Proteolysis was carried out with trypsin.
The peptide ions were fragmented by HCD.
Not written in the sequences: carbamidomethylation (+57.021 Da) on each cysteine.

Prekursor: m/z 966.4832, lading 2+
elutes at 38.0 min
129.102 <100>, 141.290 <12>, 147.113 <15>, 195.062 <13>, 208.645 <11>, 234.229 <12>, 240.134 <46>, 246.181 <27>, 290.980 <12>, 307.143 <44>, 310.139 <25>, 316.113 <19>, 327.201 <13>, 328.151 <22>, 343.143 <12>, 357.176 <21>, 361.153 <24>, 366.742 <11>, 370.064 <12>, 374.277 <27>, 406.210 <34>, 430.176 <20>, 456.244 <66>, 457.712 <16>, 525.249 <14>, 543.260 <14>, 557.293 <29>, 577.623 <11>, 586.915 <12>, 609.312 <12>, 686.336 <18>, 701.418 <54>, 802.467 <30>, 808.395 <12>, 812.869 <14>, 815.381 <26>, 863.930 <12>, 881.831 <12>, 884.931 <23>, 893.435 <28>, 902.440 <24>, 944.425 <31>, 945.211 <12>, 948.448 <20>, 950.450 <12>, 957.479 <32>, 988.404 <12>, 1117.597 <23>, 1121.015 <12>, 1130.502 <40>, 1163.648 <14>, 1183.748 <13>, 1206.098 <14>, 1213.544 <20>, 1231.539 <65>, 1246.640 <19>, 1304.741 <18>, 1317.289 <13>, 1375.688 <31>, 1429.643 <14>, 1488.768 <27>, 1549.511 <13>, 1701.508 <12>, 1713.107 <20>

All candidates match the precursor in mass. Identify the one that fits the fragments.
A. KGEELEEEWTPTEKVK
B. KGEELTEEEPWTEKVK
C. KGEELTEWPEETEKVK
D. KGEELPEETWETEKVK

KGEELEEEWTPTEKVK (A). Looking at matched b and y ions, we get 18 for A, 9 for B, 9 for C and 9 for D.

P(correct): 0.99
Peak labels:
y1-H2O: 129.102
y1: 147.113
y2: 246.181
internal-PTE-H2O: 310.139
internal-GEE: 316.113
internal-PTE: 328.151
y3: 374.277
internal-PTEK: 456.244
b5: 557.293
b6: 686.336
y6: 701.418
y7: 802.467
b7: 815.381
b15-NH3 2+: 884.931
b15 2+: 893.435
y15 2+: 902.440
b8: 944.425
parent-H2O 2+: 957.479
y9: 1117.597
b9: 1130.502
b10-H2O: 1213.544
b10: 1231.539
y10: 1246.640
y11: 1375.688
b12: 1429.643
y12: 1488.768